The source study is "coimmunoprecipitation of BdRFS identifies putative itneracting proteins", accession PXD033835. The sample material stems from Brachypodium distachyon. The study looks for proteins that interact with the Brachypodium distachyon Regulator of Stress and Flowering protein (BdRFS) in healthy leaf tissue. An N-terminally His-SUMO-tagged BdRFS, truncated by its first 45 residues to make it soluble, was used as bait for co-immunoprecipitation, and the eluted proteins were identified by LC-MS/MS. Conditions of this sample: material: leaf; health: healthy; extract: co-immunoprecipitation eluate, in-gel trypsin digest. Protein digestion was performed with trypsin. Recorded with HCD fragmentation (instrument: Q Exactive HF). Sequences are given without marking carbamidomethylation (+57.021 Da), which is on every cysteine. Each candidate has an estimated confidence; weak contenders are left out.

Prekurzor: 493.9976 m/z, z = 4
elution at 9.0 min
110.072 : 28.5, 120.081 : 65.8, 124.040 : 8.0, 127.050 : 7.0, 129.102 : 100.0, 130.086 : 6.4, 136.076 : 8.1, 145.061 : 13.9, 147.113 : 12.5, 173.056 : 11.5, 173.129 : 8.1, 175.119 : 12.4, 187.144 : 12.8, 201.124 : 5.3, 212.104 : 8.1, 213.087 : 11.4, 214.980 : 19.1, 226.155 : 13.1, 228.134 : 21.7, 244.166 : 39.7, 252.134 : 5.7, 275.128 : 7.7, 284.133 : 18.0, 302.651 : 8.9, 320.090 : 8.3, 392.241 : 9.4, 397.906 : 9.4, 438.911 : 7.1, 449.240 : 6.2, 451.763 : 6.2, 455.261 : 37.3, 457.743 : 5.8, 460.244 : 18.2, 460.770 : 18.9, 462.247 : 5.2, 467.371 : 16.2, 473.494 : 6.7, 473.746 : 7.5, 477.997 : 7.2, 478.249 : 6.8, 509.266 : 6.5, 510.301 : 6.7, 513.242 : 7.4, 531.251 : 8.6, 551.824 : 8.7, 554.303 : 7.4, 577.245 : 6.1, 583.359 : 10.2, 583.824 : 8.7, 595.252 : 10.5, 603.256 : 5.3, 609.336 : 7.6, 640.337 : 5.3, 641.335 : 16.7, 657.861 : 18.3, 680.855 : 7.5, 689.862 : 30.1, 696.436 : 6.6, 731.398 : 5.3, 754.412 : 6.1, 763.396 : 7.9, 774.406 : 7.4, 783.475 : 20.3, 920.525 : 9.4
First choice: DGM[Oxidation]KFPDM[Oxidation]VHSLKPNPK (0.99)
Molecular formula: C86H137N23O26S2
Error: +3.4 ppm
Bond coverage: 14 of 16
Organism: Brachypodium distachyon
Observed mass: 1971.961 Da
Residues the ladder does not order: D1-G2, P14-N15
Peak labels: y1-H2O = 129.102, immonium F = 120.081, y2 = 244.166, y4 = 455.261, y12++ = 689.862, immonium H = 110.072, y4++ = 228.134, y7 = 783.475, y8++ = 460.770, y12-CH4SO++ = 657.861, y12+++ = 460.244, y11++ = 641.335, a2 = 145.061, y2-H2O = 226.155, y1 = 147.113, b2 = 173.056, int(PD) = 213.087, b5 = 595.252, y5 = 583.359, y8 = 920.525, y7++ = 392.241, y10-CH4SO++ = 551.824, y10++ = 583.824, b3 = 320.090, int(PN) = 212.104, int(SL-CO) = 173.129, y13++ = 763.396, y11-CH4SO++ = 609.336, y12-H2O++ = 680.855, p-CH4SO++++ = 477.997, p-CH4SO++++ M+1 = 478.249, y9++ = 510.301, y6 = 696.436, y13+++ = 509.266, y1-NH3 = 130.086, y8-H2O++ = 451.763, b5-H2O = 577.245, y13-CH4SO++ = 731.398, int(SL) = 201.124